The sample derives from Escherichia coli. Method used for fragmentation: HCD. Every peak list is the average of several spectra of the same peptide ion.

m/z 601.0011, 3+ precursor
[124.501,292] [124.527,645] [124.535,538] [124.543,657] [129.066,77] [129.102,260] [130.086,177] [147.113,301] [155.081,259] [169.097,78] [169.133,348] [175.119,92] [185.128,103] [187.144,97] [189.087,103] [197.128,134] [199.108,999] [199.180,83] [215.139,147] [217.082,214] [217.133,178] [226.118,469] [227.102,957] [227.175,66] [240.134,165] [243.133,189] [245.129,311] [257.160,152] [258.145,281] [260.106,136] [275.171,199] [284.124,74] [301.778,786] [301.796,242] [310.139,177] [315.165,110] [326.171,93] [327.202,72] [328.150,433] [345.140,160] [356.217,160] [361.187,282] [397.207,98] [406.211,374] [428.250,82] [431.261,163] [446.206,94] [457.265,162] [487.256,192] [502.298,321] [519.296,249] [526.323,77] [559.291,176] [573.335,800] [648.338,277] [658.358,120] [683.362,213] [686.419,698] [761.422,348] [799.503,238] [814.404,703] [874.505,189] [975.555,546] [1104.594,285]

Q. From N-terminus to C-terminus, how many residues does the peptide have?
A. The peptide has 17 residues.

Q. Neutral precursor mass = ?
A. (m/z − 1.00728) × 3 = 1799.981 Da.

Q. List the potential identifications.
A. MSLNLVSEQLLAANGLK (99%)

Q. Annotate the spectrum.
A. 129.102: y1-H2O, 130.086: y1-NH3, 147.113: y1, 431.261: y4, 446.206: b4, 502.298: y5, 559.291: b5, 573.335: y6, 658.358: b6, 686.419: y7, 799.503: y8

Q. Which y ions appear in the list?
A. y1, y4, y5, y6, y7 and y8.